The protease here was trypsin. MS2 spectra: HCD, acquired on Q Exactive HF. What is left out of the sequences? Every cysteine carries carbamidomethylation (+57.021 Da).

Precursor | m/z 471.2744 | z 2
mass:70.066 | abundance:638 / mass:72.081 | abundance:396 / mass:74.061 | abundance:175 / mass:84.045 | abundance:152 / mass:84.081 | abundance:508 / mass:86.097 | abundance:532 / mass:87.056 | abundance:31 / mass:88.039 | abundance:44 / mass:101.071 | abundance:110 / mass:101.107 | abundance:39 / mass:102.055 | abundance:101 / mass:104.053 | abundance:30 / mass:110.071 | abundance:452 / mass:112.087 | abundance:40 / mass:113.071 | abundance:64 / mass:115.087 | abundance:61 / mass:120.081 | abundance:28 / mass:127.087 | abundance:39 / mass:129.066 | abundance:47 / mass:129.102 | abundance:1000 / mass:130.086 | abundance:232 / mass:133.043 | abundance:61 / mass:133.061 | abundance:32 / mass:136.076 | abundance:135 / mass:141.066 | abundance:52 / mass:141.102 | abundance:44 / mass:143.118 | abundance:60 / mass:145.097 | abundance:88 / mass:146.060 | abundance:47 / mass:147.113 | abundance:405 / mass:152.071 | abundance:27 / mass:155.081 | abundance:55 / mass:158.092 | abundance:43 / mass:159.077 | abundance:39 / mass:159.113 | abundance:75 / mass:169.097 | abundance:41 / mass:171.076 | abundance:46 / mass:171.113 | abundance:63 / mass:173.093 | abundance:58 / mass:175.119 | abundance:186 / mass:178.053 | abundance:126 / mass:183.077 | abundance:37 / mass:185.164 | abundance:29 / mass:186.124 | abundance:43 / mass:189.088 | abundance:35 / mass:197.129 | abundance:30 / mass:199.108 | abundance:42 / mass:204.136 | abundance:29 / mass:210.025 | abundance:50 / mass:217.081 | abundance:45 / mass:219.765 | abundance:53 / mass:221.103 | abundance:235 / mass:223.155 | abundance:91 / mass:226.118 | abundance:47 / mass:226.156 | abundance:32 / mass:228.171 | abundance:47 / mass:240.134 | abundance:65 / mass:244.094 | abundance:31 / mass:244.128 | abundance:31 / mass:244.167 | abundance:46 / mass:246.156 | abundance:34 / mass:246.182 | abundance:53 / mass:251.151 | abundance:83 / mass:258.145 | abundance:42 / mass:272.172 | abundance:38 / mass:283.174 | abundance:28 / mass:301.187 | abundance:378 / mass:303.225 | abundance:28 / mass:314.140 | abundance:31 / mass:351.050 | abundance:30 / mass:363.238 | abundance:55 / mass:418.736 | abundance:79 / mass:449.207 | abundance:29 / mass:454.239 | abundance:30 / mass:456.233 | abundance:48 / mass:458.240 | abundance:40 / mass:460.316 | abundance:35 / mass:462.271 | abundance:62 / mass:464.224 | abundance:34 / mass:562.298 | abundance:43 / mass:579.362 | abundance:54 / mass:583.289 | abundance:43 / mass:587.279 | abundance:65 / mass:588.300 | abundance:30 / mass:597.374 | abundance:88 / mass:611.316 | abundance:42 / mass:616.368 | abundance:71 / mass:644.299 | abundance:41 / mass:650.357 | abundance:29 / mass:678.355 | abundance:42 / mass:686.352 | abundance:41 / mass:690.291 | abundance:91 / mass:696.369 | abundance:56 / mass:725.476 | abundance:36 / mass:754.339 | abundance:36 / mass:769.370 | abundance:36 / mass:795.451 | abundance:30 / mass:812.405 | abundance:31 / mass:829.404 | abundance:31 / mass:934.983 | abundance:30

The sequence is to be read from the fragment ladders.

The precursor m/z of 471.2744 at charge 2+ translates to a neutral mass of 940.534 Da.

From a start of water plus a proton (19.018), the y ions read from the C-terminal end:
y1 147.113: +128.095 = K
y2 246.182: +99.069 = V
y4 460.316: +214.134 = a gap that could be L/I + T
y5 597.374: +137.058 = H
y6 725.476: +128.102 = K
Last y ion to whole peptide (MH+): 216.07 = a gap that could be D + T, or E + S

Start at 1.007 (a proton) and follow the b series from the N-terminus:
b2 217.081: +216.074 = a gap that could be D + T, or E + S
b? 583.289: +366.208 = a gap of unknown composition
b? 696.369: +113.080 = L/I
b? 795.451: +99.082 = V
From the last b ion to the whole peptide (MH+, less water): 128.08 = K

Across the two ladders, b 583.289 to the complement of y 460.316: 101.06 = T

Result: <216.074>KHTLVK, incomplete where a mass is shown. L = Leu or Ile.

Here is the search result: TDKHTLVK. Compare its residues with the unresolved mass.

TD weighs 216.075, for the gap of 216.074.
The whole peptide comes to 940.534 Da, against 940.534 measured.

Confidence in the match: 0.98
Explained peaks:
  72.081 imm. V
  74.061 a1
  84.081 imm. K-17
  86.097 imm. L/I
  88.039 imm. D
  101.107 imm. K
  110.071 imm. H
  129.102 y1-18
  130.086 y1-17
  147.113 y1
  189.088 a2
  217.081 b2
  228.171 y2-18
  246.182 y2
  363.238 y6(2+)
  460.316 y4
  462.271 p-18(2+)
  464.224 b4-18
  579.362 y5-18
  583.289 b5
  597.374 y5
  678.355 b6-18
  696.369 b6
  725.476 y6
  795.451 b7